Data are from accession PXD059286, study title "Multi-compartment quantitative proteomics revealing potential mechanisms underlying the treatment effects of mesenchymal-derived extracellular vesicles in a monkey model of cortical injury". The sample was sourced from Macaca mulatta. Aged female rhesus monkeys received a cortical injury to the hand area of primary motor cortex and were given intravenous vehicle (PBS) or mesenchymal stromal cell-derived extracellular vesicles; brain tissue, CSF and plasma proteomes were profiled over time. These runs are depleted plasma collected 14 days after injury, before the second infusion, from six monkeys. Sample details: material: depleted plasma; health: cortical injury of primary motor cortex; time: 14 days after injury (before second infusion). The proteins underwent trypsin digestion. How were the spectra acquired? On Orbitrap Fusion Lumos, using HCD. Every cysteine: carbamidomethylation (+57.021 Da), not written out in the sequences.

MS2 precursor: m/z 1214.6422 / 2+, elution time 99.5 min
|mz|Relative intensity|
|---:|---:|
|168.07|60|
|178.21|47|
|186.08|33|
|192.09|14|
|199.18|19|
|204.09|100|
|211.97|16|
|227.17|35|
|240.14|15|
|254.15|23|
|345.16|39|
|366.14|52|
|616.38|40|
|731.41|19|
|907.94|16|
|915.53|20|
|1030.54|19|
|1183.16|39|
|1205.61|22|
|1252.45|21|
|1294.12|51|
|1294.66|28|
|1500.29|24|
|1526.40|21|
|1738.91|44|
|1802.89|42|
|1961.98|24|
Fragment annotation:
199.18  a2
227.17  b2
616.38  y5
731.41  y6
915.53  y8
1030.54  y9
1738.91  y16-CH4SO
1802.89  y16
Shortlist:
- ILLQGTPVAQM(ox)TEDAIDAERLK | 0.90
Modifications: oxidation on M11
Neutral mass: 2427.270 Da
Residues whose order the peaks leave open: L3-T6, P7-E13, A15-I16, A18-K22